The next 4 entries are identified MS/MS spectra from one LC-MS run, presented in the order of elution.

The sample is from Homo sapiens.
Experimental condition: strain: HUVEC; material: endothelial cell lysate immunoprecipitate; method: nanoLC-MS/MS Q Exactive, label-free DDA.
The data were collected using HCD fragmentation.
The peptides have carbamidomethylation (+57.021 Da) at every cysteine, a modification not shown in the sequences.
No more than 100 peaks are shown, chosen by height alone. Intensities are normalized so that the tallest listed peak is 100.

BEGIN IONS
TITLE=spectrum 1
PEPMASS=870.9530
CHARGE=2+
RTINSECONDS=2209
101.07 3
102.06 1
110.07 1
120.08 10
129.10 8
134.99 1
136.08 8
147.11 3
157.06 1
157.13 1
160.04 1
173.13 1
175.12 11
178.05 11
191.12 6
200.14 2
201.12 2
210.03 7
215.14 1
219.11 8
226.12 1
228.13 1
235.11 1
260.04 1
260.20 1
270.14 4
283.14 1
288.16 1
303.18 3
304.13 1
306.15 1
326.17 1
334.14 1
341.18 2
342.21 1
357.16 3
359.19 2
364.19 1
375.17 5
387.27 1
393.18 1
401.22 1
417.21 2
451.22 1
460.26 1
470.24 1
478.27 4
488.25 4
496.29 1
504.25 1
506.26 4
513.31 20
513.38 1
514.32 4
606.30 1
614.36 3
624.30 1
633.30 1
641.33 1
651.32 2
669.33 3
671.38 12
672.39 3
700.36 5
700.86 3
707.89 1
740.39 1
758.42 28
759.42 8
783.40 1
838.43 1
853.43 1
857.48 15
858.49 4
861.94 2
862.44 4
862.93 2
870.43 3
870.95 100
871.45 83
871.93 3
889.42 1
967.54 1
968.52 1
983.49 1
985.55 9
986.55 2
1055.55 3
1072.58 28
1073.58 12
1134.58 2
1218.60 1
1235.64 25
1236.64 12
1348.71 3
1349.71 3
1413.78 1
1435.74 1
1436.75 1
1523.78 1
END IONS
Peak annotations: 870.95 parent++, 871.45 parent++ isotope, 758.42 y7, 1072.58 y10, 1235.64 y11, 513.31 y4, 857.48 y8, 1073.58 y10 isotope, 671.38 y6, 1236.64 y11 isotope, 175.12 y1, 120.08 immonium F, 985.55 y9, 136.08 immonium Y, 219.11 b2, 759.42 y7 isotope, 191.12 a2, 375.17 b4-H2O, 488.25 b5-H2O, 862.44 parent-NH3++, 858.49 y8 isotope, 506.26 b5, 478.27 a5, 514.32 y4 isotope, 1348.71 y12, 101.07 immonium Q, 672.39 y6 isotope, 669.33 b6, 303.18 y2, 1055.55 y10-NH3, 614.36 y5, 1349.71 y12 isotope, 651.32 b6-H2O, 986.55 y9 isotope, 861.94 parent-H2O++, 201.12 internal-SL, 200.14 internal-QV-CO, 173.13 internal-SL-CO, 393.18 b4, 983.49 b9, 228.13 internal-QV, 1436.75 y13 isotope, 451.22 internal-SSLY, 235.11 internal-FS, 306.15 b3, 641.33 a6, 1218.60 y11-NH3, 1435.74 y13, 968.52 y9-NH3, 496.29 y4-NH3, 967.54 y9-H2O
Peptide call: AFSSLYSQVSGTPLQR
Confidence: 0.99
Mods: none | Precursor error: +4.1 ppm | Protein match: Protein ITPRID2 (ITPRID2, P28290) | Residues: 252-267 | Taxon: Homo sapiens

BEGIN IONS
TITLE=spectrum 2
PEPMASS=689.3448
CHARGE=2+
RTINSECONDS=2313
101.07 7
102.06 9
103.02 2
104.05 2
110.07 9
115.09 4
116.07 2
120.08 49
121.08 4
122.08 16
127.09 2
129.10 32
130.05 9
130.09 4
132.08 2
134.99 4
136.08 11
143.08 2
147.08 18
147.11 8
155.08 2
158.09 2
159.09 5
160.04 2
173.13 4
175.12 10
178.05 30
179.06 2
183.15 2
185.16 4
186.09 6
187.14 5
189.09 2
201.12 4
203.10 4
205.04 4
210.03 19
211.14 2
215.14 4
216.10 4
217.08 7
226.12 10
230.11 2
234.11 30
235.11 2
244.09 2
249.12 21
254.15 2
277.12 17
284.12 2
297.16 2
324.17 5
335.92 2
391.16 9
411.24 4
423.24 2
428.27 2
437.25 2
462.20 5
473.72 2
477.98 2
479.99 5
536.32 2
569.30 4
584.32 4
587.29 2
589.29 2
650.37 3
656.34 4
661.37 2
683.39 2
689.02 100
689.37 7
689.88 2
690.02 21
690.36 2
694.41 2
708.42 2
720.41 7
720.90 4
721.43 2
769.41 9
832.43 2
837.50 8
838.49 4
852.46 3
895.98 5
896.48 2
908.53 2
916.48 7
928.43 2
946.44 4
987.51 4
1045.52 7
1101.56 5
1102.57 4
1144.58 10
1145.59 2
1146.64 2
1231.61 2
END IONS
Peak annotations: 120.08 immonium F, 234.11 y2, 249.12 a2, 147.08 y1, 277.12 b2, 1144.58 b10, 130.05 y1-NH3, 769.41 y7, 110.07 immonium H, 102.06 immonium E, 391.16 b3, 1045.52 b9, 217.08 y2-NH3, 101.07 immonium Q, 916.48 y8, 186.09 internal-NA, 1101.56 y10, 462.20 b4, 324.17 internal-SHV, 656.34 y6, 216.10 y2-H2O, 1102.57 y10 isotope, 946.44 b8, 173.13 internal-LS-CO, 201.12 internal-LS, 569.30 y5, 121.08 immonium F isotope, 1145.59 b10 isotope, 473.72 b8++, 423.24 internal-SHVV, 235.11 y2 isotope, 928.43 b8-H2O, 158.09 internal-NA-CO, 1231.61 b11, 244.09 internal-EN, 437.25 internal-LSHV
Peptide call: FENAFLSHVVSQ
Confidence: 0.99
Mods: none | Precursor error: +1.9 ppm | Protein match: ATP synthase F(1) complex subunit alpha, mitochondrial (ATP5F1A, P25705) | Residues: 507-518 | Taxon: Homo sapiens

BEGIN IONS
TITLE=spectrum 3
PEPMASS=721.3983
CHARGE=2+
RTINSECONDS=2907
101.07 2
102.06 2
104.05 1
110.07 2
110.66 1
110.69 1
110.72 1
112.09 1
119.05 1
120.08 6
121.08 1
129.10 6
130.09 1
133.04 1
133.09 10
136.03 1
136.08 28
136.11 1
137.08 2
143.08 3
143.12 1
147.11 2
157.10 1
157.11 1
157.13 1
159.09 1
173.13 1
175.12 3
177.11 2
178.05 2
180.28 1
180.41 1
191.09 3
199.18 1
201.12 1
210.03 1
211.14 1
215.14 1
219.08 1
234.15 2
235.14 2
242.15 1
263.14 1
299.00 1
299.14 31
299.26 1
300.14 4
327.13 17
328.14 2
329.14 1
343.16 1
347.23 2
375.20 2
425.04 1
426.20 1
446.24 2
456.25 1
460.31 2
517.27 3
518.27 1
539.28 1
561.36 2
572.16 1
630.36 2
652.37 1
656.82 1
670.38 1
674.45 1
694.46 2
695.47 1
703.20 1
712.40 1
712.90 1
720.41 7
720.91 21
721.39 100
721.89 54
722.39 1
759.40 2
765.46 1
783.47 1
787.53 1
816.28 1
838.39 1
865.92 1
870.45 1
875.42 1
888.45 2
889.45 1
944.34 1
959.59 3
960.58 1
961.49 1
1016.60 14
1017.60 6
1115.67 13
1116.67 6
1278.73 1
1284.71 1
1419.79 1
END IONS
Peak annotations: 299.14 a2, 136.08 immonium Y, 327.13 b2, 1016.60 y10, 1115.67 y11, 1017.60 y10 isotope, 129.10 y1-H2O, 1116.67 y11 isotope, 300.14 a2 isotope, 959.59 y9, 234.15 y2, 561.36 y5, 235.14 internal-YV-CO, 328.14 b2 isotope, 147.11 y1, 347.23 y3, 460.31 y4, 137.08 immonium Y isotope, 157.10 internal-VG, 674.45 y6, 787.53 y7, 1278.73 y12, 263.14 internal-YV, 426.20 b3, 215.14 internal-LT, 201.12 internal-LS, 329.14 internal-VGGD, 130.09 y1-NH3, 712.40 parent-H2O++, 343.16 internal-GGDL, 173.13 internal-LS-CO
Peptide call: YYVGGDLLTLLSK
Confidence: 0.90
Mods: none | Precursor error: -3.0 ppm

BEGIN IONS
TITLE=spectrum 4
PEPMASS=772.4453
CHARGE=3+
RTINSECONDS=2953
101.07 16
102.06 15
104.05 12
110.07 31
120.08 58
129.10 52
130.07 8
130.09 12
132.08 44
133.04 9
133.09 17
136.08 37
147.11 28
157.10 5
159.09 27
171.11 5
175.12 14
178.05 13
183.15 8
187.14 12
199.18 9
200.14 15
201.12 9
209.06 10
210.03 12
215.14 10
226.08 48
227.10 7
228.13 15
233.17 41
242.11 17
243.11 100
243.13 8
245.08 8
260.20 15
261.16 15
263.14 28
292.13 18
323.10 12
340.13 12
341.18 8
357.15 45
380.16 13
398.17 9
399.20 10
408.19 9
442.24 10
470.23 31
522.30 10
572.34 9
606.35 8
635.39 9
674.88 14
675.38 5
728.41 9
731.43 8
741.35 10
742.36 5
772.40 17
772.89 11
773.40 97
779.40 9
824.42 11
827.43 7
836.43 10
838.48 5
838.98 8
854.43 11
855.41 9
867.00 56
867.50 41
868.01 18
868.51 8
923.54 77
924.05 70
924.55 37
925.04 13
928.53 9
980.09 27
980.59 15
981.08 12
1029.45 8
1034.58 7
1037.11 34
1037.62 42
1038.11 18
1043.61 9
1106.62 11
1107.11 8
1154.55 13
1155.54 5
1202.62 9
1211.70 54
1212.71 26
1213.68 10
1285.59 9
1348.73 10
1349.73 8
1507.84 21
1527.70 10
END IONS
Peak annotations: 243.11 b2, 923.54 y17++, 924.05 y17++ isotope, 867.00 y16++, 1211.70 y11, 129.10 y1-H2O, 226.08 b2-NH3, 357.15 b3, 1037.62 y19++ isotope, 867.50 y16++ isotope, 924.55 y17++ 2nd isotope, 1037.11 y19++, 470.23 b4, 110.07 immonium H, 147.11 y1, 980.09 y18++, 1212.71 y11 isotope, 1038.11 y19++ 2nd isotope, 868.01 y16++ 2nd isotope, 101.07 immonium Q, 102.06 immonium E, 260.20 y2, 980.59 y18++ isotope, 674.88 y12++, 187.14 y3++, 340.13 b3-NH3, 130.09 y1-NH3, 399.20 internal-NGNI, 442.24 a4, 731.43 y13++, 606.35 y11++, 868.51 y16++ 3rd isotope, 838.98 y15++ isotope, 838.48 y15++, 675.38 y12++ isotope
Peptide call: NQNILGTILHPNGNITELLLK
Confidence: 0.99
Mods: none | Precursor error: +5.7 ppm | Protein match: Staphylococcal nuclease domain-containing protein 1 (SND1, Q7KZF4) | Residues: 270-290 | Taxon: Homo sapiens